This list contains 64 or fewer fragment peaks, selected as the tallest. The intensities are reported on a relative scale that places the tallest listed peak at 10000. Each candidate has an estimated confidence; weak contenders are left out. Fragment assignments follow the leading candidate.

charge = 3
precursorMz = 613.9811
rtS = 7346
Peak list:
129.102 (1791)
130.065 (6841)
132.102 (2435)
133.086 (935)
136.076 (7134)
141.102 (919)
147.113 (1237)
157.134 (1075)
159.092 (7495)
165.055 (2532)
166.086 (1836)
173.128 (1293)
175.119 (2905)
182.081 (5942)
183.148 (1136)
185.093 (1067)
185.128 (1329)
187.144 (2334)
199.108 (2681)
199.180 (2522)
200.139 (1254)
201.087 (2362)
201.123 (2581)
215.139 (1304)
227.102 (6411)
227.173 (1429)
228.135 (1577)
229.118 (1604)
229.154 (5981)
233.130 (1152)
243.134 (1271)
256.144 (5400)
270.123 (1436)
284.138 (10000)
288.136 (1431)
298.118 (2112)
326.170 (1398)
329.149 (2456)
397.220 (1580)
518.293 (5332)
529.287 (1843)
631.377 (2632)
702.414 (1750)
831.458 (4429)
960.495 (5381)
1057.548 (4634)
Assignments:
Imm-W: 159.092
y1: 175.119
a2: 288.136
b2-H2O: 298.118
internal PWL: 397.220
y4: 518.293
y5: 631.377
y6: 702.414
y7: 831.458
y8: 960.495
y9: 1057.548
Likeliest peptide: EWAPWLPEEALETIR
ID confidence: 99%
Also possible: none close
Theoretical neutral mass: 1838.9203 Da; Precursor error: +0.6 ppm; Bond coverage: 7 of 14; From protein: Sphingomyelin phosphodiesterase (smpd1, A0A8M1P933); Species: Danio rerio; Residues whose order the peaks leave open: E1-L6, E12-I14

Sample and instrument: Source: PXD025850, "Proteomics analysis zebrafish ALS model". Biological source: Danio rerio. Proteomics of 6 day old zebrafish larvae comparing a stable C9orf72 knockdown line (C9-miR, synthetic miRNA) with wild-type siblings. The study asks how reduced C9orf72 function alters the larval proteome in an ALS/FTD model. Experimental condition: material: whole larvae; time: 6 days post fertilization. The protease used was trypsin. Instrument for these spectra: Q Exactive.